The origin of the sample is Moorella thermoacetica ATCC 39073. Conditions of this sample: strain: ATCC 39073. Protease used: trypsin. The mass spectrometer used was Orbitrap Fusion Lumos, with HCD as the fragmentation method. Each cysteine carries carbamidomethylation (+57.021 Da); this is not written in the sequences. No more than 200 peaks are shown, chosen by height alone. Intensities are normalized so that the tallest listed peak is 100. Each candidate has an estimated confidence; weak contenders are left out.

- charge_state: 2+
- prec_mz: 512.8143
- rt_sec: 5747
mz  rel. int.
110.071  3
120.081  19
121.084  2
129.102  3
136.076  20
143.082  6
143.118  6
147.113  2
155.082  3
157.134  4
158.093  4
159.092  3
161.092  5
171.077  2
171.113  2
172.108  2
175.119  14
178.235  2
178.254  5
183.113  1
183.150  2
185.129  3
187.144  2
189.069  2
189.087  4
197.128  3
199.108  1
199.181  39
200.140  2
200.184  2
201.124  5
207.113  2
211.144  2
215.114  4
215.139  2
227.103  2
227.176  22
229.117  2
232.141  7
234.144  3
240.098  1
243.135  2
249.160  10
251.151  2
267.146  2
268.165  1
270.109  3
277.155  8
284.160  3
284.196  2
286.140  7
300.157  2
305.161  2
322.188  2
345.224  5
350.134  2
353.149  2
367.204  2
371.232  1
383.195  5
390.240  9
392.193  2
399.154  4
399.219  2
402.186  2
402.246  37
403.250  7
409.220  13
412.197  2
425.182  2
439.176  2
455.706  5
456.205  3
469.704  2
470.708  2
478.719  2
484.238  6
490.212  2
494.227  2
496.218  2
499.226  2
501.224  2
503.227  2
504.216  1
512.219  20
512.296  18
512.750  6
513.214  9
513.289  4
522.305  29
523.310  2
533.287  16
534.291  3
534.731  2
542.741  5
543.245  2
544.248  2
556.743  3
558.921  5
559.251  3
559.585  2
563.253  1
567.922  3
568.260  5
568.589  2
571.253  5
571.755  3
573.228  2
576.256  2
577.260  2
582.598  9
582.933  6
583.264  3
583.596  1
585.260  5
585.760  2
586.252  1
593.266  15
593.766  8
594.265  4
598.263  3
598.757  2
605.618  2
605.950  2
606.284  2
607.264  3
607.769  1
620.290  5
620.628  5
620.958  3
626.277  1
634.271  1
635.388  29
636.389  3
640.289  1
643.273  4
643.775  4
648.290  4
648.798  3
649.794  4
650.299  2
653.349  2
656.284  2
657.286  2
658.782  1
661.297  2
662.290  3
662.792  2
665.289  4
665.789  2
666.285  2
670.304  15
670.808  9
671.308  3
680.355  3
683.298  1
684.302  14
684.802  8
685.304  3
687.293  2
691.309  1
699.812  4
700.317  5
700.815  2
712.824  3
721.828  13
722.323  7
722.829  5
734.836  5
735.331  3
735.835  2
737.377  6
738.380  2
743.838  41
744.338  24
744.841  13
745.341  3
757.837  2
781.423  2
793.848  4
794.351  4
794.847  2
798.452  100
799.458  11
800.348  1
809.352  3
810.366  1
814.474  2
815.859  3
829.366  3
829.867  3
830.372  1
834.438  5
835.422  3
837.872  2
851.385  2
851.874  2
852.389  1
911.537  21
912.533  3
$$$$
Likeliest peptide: ILYLLSFR 0.99
Modified residues: none | Bond coverage: 7 of 7 | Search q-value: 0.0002 | Measured neutral mass: 1023.614 Da | Order taken from the database: none
Labelled peaks: 120.081 = F immonium, 121.084 = F immonium iso1, 136.076 = Y immonium, 158.093 = y1-17, 175.119 = y1, 183.113 = int(LS-18), 199.181 = a2, 200.184 = a2 iso1, 201.124 = int(LS), 227.176 = b2, 249.160 = int(LY-28), 277.155 = int(LY), 305.161 = y2-17, 322.188 = y2, 390.240 = b3, 392.193 = y3-17, 409.220 = y3, 522.305 = y4, 523.310 = y4 iso1, 635.388 = y5, 636.389 = y5 iso1, 781.423 = y6-17, 798.452 = y6, 799.458 = y6 iso1, 911.537 = y7, 912.533 = y7 iso1